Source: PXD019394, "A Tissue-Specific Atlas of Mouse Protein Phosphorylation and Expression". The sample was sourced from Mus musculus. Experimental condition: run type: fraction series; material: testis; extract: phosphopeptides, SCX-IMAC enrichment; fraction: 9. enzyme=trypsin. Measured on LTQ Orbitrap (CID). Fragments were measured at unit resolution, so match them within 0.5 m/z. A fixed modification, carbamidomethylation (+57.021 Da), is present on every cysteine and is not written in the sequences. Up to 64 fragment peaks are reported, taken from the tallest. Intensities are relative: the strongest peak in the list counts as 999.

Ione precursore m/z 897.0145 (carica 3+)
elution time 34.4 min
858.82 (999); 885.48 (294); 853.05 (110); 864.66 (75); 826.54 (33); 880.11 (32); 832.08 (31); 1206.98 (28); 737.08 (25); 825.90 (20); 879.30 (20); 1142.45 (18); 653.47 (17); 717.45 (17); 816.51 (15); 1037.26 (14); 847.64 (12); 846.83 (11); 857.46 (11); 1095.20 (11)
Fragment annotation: y12^2+ (737.08)
Leading candidate: QNGSNDS(+79.97)DRYS(+79.97)DNDEDSKIELK
Probability correct: 0.50
Not ruled out: QNGS(+79.97)NDSDRYS(+79.97)DNDEDSKIELK (prob. 0.15); QNGSNDSDRY(+79.97)S(+79.97)DNDEDSKIELK (prob. 0.10); QNGSNDS(+79.97)DRY(+79.97)SDNDEDSKIELK (prob. 0.05); other (prob. 0.20)